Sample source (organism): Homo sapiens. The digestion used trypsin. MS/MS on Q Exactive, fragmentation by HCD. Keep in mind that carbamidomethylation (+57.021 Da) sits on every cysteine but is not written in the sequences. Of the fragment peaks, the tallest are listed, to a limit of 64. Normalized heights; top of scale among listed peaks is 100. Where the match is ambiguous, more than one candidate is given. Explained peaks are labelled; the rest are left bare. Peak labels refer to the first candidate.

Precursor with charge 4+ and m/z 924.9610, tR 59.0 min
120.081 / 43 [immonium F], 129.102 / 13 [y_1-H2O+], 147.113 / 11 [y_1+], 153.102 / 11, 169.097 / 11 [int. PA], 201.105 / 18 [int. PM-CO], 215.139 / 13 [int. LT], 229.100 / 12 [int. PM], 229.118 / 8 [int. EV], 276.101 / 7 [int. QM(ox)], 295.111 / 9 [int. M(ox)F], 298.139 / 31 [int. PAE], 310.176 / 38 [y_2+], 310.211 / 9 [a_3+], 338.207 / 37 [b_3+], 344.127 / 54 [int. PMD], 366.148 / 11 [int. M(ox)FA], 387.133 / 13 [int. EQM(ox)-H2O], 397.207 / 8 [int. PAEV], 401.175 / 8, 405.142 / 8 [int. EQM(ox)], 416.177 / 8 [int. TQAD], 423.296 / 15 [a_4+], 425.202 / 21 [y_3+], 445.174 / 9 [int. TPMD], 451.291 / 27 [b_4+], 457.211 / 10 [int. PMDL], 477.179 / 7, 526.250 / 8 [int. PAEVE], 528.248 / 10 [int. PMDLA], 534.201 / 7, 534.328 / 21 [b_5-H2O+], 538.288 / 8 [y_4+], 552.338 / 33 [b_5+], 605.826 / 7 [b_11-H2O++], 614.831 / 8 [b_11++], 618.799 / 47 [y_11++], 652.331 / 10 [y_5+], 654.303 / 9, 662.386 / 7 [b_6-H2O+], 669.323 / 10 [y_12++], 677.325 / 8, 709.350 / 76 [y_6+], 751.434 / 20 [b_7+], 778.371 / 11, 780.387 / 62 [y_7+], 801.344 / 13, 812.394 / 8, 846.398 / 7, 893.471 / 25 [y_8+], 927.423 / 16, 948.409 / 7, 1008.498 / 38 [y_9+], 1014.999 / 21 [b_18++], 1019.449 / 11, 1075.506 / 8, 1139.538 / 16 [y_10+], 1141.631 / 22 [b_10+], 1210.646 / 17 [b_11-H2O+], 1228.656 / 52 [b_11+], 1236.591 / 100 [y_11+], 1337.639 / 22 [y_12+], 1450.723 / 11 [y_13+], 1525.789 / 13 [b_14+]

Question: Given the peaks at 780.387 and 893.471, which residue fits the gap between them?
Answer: For a gap of 113.084, the match is leucine or isoleucine (L/I), with residue mass 113.084.

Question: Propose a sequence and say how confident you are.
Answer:
1. (pyro)-QLLLTQADKFSPAEVEQM(ox)FALTPMDLAGNIDYK, probability 0.99

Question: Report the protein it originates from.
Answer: Myosin regulatory light chain 2, atrial isoform (MYL7, Q01449), residues 129 to 161.

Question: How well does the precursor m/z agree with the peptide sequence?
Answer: Theoretical m/z = 924.9598, thus error = +1.2 ppm.

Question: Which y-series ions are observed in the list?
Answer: y1, y2, y3, y4, y5, y6, y7, y8, y9, y10, y11, y12 and y13.